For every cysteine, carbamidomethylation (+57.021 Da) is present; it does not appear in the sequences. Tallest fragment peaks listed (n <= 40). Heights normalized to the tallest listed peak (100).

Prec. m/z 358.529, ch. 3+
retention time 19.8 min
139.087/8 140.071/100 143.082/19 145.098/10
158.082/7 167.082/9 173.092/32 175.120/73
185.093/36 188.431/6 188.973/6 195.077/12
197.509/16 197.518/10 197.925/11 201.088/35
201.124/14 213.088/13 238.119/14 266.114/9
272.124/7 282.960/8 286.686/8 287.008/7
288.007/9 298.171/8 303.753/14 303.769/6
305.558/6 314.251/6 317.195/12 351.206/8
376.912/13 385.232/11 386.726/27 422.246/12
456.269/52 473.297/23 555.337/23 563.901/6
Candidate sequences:
* ETAAEVAARR (0.99)
Mods: none
Molecular formula: C43H76N16O16
Calculated mass: 1072.5625 Da
Matched intensity: 36%
Bonds covered: 6 of 9
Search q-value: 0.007
Protein match: Lactotransferrin (LTF, O77811)
Observed mass: 1072.565 Da
Order not fixed by the main ion series: E1-T2, A7-R9
Fragment ions: y1 = 175.12; b2-H2O = 213.09; int AAE = 272.12; y5++ = 286.69; y6++ = 351.21; y3-NH3 = 385.23; y7++ = 386.73; y8++ = 422.25; y4-NH3 = 456.27; y4 = 473.30; y5-NH3 = 555.34

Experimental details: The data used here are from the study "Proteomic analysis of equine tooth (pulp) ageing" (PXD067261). organism=Equus caballus. Conditions of this sample: material: dental pulp of cheek tooth; extract: guanidine hydrochloride extract. Enzyme: trypsin. The experiment used Q Exactive HF as its mass spectrometer.